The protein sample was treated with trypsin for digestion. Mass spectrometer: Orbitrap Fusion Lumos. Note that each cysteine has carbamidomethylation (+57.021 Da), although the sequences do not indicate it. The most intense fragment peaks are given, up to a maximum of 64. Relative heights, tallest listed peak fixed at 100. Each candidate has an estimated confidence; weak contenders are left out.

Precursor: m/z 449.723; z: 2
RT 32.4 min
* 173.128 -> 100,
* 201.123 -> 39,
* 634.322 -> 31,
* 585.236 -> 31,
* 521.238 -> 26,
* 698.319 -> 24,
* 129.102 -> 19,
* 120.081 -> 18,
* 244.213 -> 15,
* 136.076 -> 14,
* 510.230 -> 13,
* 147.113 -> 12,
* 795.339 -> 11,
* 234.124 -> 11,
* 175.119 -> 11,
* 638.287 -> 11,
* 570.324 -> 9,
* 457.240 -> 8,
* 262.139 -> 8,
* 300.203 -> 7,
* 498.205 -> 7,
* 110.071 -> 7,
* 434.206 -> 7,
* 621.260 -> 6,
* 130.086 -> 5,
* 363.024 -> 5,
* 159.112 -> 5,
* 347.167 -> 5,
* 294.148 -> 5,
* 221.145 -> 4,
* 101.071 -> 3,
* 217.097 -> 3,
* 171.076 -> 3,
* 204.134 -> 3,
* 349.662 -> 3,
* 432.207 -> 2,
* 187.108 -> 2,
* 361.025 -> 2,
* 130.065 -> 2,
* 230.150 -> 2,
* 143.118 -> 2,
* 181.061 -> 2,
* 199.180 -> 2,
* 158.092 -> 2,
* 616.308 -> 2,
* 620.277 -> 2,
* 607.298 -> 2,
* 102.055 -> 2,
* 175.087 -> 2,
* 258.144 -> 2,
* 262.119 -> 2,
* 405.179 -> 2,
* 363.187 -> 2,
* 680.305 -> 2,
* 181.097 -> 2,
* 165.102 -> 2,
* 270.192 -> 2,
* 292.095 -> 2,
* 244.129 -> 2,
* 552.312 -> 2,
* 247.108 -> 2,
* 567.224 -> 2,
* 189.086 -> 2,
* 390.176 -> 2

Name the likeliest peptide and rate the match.
SLLSGM[Oxidation]M[Oxidation]K (very strong)

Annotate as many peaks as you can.
147.113 = y1; 294.148 = y2; 498.205 = y4; 585.236 = y5; 698.319 = y6; 349.662 = y6²⁺; 201.123 = b2; 129.102 = y1-H2O; 130.086 = y1-NH3; 230.150 = y2-CH4SO; 434.206 = y4-CH4SO; 521.238 = y5-CH4SO; 567.224 = y5-H2O; 634.322 = y6-CH4SO; 680.305 = y6-H2O; 173.128 = a2; 258.144 = int LSG; 292.095 = int SGM[Oxidation]; 405.179 = int LSGM[Oxidation]

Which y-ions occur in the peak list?
y1, y2, y4, y5 and y6.